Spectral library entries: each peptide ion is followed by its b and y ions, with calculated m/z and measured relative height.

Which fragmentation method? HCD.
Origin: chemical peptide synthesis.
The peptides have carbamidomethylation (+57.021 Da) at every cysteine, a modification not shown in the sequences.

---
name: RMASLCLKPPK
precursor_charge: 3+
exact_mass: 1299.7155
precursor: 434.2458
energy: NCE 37
mz: [147.113, 171.113, 223.613, 244.166, 288.149, 341.218, 359.186, 371.718, 446.218, 469.313, 529.286, 559.302, 582.397, 719.333, 742.428, 832.417, 960.512]
relInt: [180, 20, 10, 470, 50, 1000, 150, 10, 630, 90, 150, 330, 30, 160, 40, 90, 50]
annotation: ["y1", "y3(2+)", "b4(2+)", "y2", "b2", "y3", "b3", "y6(2+)", "b4", "y4", "b9(2+)", "b5", "y5", "b6", "y6", "b7", "b8"]

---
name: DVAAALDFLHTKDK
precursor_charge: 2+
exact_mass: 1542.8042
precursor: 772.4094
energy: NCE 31
mz: [147.113, 215.103, 262.140, 286.140, 357.177, 390.235, 428.214, 491.282, 541.298, 558.806, 594.325, 628.341, 629.843, 665.362, 699.357, 714.896, 741.425, 803.393, 888.494, 1003.521, 1053.536, 1116.605, 1154.584, 1187.642, 1258.679, 1282.679, 1329.716]
relInt: [133, 733, 233, 1000, 633, 133, 467, 267, 100, 100, 233, 367, 400, 700, 67, 100, 167, 67, 367, 733, 100, 700, 67, 733, 333, 67, 300]
annotation: ["y1", "b2", "y2", "b3", "b4", "y3", "b5", "y4", "b6", "y9(2+)", "y10(2+)", "y5", "y11(2+)", "y12(2+)", "b13(2+)", "y13(2+)", "y6", "b8", "y7", "y8", "b10", "y9", "b11", "y10", "y11", "b12", "y12"]

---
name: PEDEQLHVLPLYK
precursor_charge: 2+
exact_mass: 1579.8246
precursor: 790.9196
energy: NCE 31
mz: [147.113, 227.103, 310.176, 342.130, 423.260, 425.190, 471.172, 474.725, 520.313, 531.267, 579.793, 599.231, 633.397, 636.335, 677.872, 712.315, 717.867, 732.465, 742.393, 849.374, 869.524, 948.442, 982.608, 1061.526, 1110.667, 1271.663, 1354.737, 1434.726]
relInt: [250, 170, 440, 200, 40, 90, 190, 40, 1000, 130, 160, 170, 330, 110, 200, 160, 30, 140, 160, 690, 380, 520, 180, 710, 50, 220, 50, 90]
annotation: ["y1", "b2", "y2", "b3", "y3", "b7(2+)", "b4", "b8(2+)", "y4", "b9(2+)", "b10(2+)", "b5", "y5", "b11(2+)", "y11(2+)", "b6", "b12(2+)", "y6", "y12(2+)", "b7", "y7", "b8", "y8", "b9", "y9", "b11", "y11", "b12"]

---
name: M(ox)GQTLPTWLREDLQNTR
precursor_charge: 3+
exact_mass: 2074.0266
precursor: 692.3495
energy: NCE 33
mz: [175.119, 205.064, 333.123, 434.170, 516.265, 547.254, 572.807, 631.352, 665.335, 665.847, 716.371, 764.897, 821.439, 871.963, 875.422, 935.992, 964.503]
relInt: [30, 100, 110, 40, 10, 10, 20, 120, 100, 40, 40, 1000, 270, 610, 30, 150, 180]
annotation: ["y1", "b2", "b3", "b4", "y8(2+)", "b5", "y9(2+)", "y5", "b11(2+)", "y10(2+)", "y11(2+)", "y12(2+)", "y13(2+)", "y14(2+)", "y7", "y15(2+)", "y16(2+)"]

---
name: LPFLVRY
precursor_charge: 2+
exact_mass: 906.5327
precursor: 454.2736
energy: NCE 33
mz: [182.081, 211.144, 338.182, 358.213, 397.732, 437.251, 550.335, 697.403, 794.456]
relInt: [30, 70, 30, 60, 650, 190, 630, 1000, 400]
annotation: ["y1", "b2", "y2", "b3", "y6(2+)", "y3", "y4", "y5", "y6"]

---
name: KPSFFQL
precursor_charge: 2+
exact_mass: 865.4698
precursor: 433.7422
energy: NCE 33
mz: [132.102, 226.155, 260.160, 304.166, 313.187, 460.255, 607.324, 735.382]
relInt: [580, 290, 40, 50, 90, 1000, 920, 260]
annotation: ["y1", "b2", "y2", "b5(2+)", "b3", "b4", "b5", "b6"]

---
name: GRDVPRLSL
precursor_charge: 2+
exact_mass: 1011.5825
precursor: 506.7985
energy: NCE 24
mz: [132.102, 214.130, 219.134, 329.157, 341.193, 397.735, 428.225, 441.251, 585.372, 684.440, 799.467]
relInt: [185, 259, 259, 963, 444, 148, 148, 222, 593, 1000, 519]
annotation: ["y1", "b2", "y2", "b3", "b6(2+)", "b7(2+)", "b4", "b8(2+)", "y5", "y6", "y7"]

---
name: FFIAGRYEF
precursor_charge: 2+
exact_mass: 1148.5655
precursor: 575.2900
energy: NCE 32
mz: [166.086, 295.144, 408.228, 428.222, 614.293, 671.315, 692.388, 742.352, 855.451, 984.494, 1002.504]
relInt: [50, 400, 40, 10, 10, 310, 10, 880, 1000, 30, 130]
annotation: ["y1", "b2", "b3", "y7(2+)", "y4", "y5", "b6", "y6", "b7", "b8", "y8"]

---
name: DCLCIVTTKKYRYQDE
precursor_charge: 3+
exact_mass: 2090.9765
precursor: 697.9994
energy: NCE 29
mz: [148.060, 263.087, 276.065, 389.149, 501.238, 549.180, 554.209, 565.285, 610.312, 615.809, 666.333, 710.310, 715.867, 772.409, 852.425, 873.374, 908.967, 915.456, 1001.469, 1129.564, 1230.611, 1331.659]
relInt: [70, 10, 700, 110, 20, 40, 20, 40, 10, 40, 240, 70, 320, 340, 1000, 120, 810, 20, 120, 40, 40, 40]
annotation: ["y1", "y2", "b2", "b3", "y7(2+)", "b4", "y4", "y8(2+)", "b10(2+)", "y9(2+)", "y10(2+)", "y5", "y11(2+)", "y12(2+)", "y13(2+)", "y6", "y14(2+)", "b14(2+)", "y7", "y8", "y9", "y10"]

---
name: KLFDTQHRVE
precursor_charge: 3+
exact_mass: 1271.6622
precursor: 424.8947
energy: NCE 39
mz: [148.060, 242.186, 247.129, 270.648, 334.677, 385.201, 389.255, 403.230, 442.715, 504.282, 516.249, 540.289, 572.791, 605.329, 668.347, 769.395, 884.422, 1031.490]
relInt: [140, 50, 80, 190, 20, 140, 50, 540, 170, 90, 150, 1000, 20, 50, 220, 340, 370, 100]
annotation: ["y1", "b2", "y2", "y4(2+)", "y5(2+)", "y6(2+)", "b3", "y3", "y7(2+)", "b4", "y8(2+)", "y4", "y9(2+)", "b5", "y5", "y6", "y7", "y8"]

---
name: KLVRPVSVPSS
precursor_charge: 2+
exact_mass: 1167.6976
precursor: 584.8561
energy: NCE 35
mz: [106.050, 193.082, 242.186, 290.135, 347.242, 389.203, 390.758, 440.292, 488.819, 497.356, 532.335, 693.477, 780.509, 828.457, 879.577, 927.526, 1040.610]
relInt: [30, 110, 10, 1000, 10, 30, 40, 90, 70, 70, 30, 40, 160, 20, 910, 90, 80]
annotation: ["y1", "y2", "b2", "y3", "b6(2+)", "y4", "b7(2+)", "b8(2+)", "b9(2+)", "b4", "b10(2+)", "b6", "b7", "y8", "b8", "y9", "y10"]

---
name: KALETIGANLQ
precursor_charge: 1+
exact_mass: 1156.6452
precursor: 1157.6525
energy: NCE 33
mz: [147.076, 200.139, 260.160, 313.223, 374.203, 442.266, 445.241, 502.262, 543.314, 615.346, 656.398, 713.419, 716.394, 784.456, 845.436, 898.499, 1011.583]
relInt: [140, 120, 160, 300, 90, 370, 60, 90, 610, 210, 1000, 330, 110, 790, 40, 740, 670]
annotation: ["y1", "b2", "y2", "b3", "y3", "b4", "y4", "y5", "b5", "y6", "b6", "b7", "y7", "b8", "y8", "b9", "b10"]